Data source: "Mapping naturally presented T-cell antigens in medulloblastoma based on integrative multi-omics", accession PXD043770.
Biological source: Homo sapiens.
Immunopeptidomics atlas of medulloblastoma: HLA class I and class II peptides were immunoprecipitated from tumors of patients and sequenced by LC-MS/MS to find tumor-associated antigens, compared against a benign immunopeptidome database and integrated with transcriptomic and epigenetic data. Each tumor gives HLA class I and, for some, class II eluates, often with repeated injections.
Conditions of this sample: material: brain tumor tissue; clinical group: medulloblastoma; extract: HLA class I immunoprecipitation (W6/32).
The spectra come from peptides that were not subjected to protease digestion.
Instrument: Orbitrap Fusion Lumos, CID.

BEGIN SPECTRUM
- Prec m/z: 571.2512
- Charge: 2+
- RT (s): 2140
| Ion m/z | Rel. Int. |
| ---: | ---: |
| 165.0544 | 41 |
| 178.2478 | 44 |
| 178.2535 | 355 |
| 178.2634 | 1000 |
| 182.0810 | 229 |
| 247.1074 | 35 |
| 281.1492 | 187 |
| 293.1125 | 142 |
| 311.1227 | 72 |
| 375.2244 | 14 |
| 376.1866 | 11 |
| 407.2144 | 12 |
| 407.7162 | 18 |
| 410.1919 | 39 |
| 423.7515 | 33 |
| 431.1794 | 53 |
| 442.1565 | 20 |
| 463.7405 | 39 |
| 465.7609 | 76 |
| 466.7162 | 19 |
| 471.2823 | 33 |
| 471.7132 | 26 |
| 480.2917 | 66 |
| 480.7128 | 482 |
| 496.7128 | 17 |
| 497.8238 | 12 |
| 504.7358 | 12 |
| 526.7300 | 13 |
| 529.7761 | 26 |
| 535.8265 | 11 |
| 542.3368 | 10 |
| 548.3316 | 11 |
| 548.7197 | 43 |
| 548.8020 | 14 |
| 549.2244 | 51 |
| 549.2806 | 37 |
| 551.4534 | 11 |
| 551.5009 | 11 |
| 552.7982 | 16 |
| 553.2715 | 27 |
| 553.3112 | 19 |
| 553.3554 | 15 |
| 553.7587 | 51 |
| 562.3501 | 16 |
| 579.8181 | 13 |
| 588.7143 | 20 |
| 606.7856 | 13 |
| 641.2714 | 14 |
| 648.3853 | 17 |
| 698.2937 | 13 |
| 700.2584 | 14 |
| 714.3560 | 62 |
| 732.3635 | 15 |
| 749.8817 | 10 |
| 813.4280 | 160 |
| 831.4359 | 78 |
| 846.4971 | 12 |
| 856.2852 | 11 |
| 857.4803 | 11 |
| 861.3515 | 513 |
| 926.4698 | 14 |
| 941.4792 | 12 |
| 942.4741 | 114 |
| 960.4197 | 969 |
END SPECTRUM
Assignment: HPYNEGYVY (98%)
Formula: C54H68N12O16; Calculated monoisotopic mass: 1140.4876 Da; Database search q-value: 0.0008; From protein: ETS translocation variant 1 (ETV1, P50549); Position in protein: 469-477; Order not shown by the fragments: H1-E5
Fragment ions: 182.0810: y1, 281.1492: y2, 641.2714: b5, 698.2937: b6, 861.3515: b7, 431.1794: b7++, 960.4197: b8, 480.7128: b8++, 471.7132: b8-H2O++